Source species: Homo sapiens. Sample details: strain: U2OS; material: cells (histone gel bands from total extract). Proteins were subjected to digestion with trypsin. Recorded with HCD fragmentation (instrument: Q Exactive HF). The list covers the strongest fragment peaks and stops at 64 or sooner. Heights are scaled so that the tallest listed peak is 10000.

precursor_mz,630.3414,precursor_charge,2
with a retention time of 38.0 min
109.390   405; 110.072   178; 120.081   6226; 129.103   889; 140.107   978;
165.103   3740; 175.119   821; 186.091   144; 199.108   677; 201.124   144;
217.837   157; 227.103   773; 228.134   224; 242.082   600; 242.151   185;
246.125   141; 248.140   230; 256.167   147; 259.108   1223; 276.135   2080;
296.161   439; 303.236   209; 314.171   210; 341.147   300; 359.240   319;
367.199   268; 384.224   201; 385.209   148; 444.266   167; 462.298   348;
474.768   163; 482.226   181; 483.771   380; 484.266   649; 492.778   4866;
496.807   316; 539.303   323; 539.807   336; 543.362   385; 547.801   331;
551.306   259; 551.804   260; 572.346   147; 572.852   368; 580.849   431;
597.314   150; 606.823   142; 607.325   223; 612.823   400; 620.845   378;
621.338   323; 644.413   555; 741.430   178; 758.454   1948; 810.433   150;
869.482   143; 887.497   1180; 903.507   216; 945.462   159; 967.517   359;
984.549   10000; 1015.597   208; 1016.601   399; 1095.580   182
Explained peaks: 175.119 is y1; 359.240 is y2; 543.362 is y3; 644.413 is y4; 758.454 is y5; 887.497 is y6; 984.549 is y7; 492.778 is y7++; 276.135 is b2; 741.430 is y5-NH3; 869.482 is y6-H2O; 967.517 is y7-NH3; 483.771 is y7-H2O++; 484.266 is y7-NH3++; 1095.580 is y8-NH3; 547.801 is y8-H2O++; 259.108 is b2-NH3; 248.140 is a2; 621.338 is p-H2O++; 199.108 is int PE-CO; 227.103 is int PE; 341.147 is int PEN; 810.433 is int PENTK[Propionyl]K[Propionyl]; 120.081 is Imm-F
Sequence: FQPENTK[Propionyl]K[Propionyl]R [highly likely]
Calculated mass: 1258.6670 Da; Precursor error: +1.0 ppm; Matched intensity: 70%; Cleavages seen: 7 of 8; Taxon: Homo sapiens; Precursor neutral mass: 1258.668 Da; Residues the ladder does not order: F1-Q2